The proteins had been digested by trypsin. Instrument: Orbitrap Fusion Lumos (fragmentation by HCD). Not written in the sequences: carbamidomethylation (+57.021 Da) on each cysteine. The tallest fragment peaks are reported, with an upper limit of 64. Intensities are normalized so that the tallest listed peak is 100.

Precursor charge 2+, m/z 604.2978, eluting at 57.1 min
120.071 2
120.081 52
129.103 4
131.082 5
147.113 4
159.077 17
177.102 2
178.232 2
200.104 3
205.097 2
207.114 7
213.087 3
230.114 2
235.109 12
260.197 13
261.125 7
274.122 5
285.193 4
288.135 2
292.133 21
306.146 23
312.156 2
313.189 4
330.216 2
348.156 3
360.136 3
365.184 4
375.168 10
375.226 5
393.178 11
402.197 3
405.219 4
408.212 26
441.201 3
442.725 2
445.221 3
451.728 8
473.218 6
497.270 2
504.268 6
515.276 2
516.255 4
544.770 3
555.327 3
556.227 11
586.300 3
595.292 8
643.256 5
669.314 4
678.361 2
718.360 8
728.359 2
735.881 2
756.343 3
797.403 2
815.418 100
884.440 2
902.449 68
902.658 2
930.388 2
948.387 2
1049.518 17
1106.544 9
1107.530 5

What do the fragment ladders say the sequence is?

The precursor at m/z 604.2978, charge 2+, has a neutral mass of 1206.581 Da.

The y series is read from the C-terminus and starts from water plus a proton (19.018):
y1 147.113: +128.095 = K
y2 260.197: +113.084 = L/I
y3 375.226: +115.029 = D
y4 504.268: +129.042 = E
y6 718.360: +214.092 = a gap that fits D + V (order open)
y7 815.418: +97.058 = P
y8 902.449: +87.031 = S
y9 1049.518: +147.069 = F
y10 1106.544: +57.026 = G
Whole peptide (MH+) minus the last y ion: 101.04 = T

b series, reading in from the N-terminus, initial value a proton (1.007):
b2 159.077: +158.070 = a gap that fits A + S, or G + T (order open)
b3 306.146: +147.069 = F
b4 393.178: +87.032 = S

What the steps support is TGFSP(214.092 Da)EDLK; they leave the rest open. I and L are not distinguished.

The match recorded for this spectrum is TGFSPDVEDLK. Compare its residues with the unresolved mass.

214.092: DV, 214.095 by calculation
Its calculated mass is 1206.577 Da, and the precursor gives 1206.581.

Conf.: 99%
Peak labels: y7 (815.418), y8 (902.449), F immonium (120.081), y7 2+ (408.212), b3 (306.146), int GFS (292.133), b2 (159.077), y9 (1049.518), y2 (260.197), int FS (235.109), b4 (393.178), int PDVED (556.227), b4-H2O (375.168), y10 (1106.544), y6 (718.360), precursor-H2O 2+ (595.292), y8 2+ (451.728), int FS-CO (207.114), y4 (504.268), a2 (131.082), y3 (375.226), int GFS-H2O (274.122), y9-H2O 2+ (516.255), int PDVEDL (669.314), y1-H2O (129.103), a4 (365.184), y1 (147.113), y10-H2O 2+ (544.770), int PD (213.087), int PDVE (441.201), y7-H2O (797.403), b3-H2O (288.135), y8-H2O 2+ (442.725), y8-H2O (884.440), int GF (205.097), int GF-CO (177.102), b9-H2O (930.388), int PDV (312.156)